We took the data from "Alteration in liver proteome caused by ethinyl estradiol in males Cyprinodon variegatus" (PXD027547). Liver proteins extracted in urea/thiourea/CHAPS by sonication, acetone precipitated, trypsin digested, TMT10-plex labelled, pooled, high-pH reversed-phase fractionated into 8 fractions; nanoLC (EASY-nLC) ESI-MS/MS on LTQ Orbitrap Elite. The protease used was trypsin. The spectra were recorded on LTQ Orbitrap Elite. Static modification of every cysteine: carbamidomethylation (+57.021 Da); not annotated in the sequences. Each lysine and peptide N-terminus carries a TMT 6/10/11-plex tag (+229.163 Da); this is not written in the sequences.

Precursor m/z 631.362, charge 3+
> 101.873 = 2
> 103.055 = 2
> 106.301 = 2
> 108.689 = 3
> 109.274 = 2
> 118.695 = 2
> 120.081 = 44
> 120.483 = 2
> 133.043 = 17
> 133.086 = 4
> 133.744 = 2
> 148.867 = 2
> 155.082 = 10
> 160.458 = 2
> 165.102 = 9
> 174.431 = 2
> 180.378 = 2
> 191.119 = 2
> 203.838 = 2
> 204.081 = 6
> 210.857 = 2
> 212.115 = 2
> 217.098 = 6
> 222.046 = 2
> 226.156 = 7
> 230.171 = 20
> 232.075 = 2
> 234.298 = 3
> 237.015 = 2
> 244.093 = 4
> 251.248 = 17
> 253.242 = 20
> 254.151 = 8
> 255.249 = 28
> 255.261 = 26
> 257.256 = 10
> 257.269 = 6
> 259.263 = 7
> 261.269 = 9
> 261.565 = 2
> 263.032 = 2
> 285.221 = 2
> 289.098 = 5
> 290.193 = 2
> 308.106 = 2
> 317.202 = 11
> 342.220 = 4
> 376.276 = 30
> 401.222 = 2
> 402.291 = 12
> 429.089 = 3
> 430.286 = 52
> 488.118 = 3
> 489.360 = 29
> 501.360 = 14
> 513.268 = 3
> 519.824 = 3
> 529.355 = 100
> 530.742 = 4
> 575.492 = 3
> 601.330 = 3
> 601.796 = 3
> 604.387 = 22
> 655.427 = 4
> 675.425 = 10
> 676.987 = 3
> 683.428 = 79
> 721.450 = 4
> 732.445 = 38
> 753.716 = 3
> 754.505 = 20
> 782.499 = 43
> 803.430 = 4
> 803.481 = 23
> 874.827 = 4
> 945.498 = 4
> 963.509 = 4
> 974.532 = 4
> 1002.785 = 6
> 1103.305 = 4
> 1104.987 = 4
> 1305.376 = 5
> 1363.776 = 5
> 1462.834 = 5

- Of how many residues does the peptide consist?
  The peptide has 14 residues.

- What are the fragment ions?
  y(1) +K: 376.28
y(2) +L: 489.36
y(3) +D: 604.39
y(4) +A: 675.43
y(5) +G: 732.45
y(6) +A: 803.48
y(7) +C: 963.51
b(1) +S: 317.20
b(2) +L: 430.29
b(3) +V: 529.36
b(5) +PG: 683.43
b(6) +V: 782.50
y(7)-H2O: 945.50
a(2): 402.29
a(3): 501.36
a(6): 754.51
int. PG: 155.08
int. CA-CO: 204.08
int. CA: 232.08
int. GAD: 244.09
int. VPG: 254.15
int. CAG: 289.10
int. FC: 308.11
F immonium: 120.08
C(cam) immonium: 133.04
cleaved tag: 230.17

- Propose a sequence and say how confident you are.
  SLVPGVFCAGADLK
Certainty: very high